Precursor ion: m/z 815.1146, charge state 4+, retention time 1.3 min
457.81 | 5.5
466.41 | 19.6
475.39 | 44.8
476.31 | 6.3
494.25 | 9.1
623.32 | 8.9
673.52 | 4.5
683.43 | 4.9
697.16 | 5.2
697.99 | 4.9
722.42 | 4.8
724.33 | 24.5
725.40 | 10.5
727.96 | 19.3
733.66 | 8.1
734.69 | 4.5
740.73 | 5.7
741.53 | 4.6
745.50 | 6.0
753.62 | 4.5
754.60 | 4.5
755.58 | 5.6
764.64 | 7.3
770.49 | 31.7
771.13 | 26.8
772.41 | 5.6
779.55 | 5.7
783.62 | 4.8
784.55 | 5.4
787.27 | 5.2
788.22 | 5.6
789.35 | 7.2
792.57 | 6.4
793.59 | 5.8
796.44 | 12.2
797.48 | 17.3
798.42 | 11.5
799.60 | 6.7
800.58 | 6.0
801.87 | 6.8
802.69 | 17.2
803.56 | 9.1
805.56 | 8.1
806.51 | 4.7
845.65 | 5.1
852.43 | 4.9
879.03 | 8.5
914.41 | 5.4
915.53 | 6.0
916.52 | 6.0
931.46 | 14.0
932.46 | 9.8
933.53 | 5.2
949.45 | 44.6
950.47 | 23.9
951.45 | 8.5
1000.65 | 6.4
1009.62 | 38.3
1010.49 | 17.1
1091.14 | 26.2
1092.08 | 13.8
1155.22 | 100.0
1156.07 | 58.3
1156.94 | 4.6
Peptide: FDFPERDDANWLC[Carbamidomethyl]HTLYQPQTESMTR
How sure: 99%
Alternative assignments: -
Formula: C142H205N39O46S2; Theoretical neutral mass: 3256.4342 Da; Precursor mass error: -1.5 ppm; Matched intensity: 51%; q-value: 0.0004; Neutral mass: 3256.429 Da; Stretches of unproven order: F1-R6, D7-C13, H14-L16, S23-R26
Peak identities:
- y8++, 475.39
- y4, 494.25
- y5, 623.32
- y6, 724.33
- y6 isotope, 725.40
- y12++ or b17+++, 727.96
- b18+++, 770.49
- b6, 792.57
- y13++, 796.44
- y7, 852.43
- y8-H2O, 931.46
- y8-H2O isotope, 932.46
- y8, 949.45
- y8 isotope, 950.47
- b16++, 1009.62
- b17++, 1091.14
- b18++, 1155.22

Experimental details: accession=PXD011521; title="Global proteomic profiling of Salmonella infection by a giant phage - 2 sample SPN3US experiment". The proteins underwent trypsin digestion. MS used: LTQ Orbitrap Velos. Fragments were measured at unit resolution, so match them within 0.5 m/z.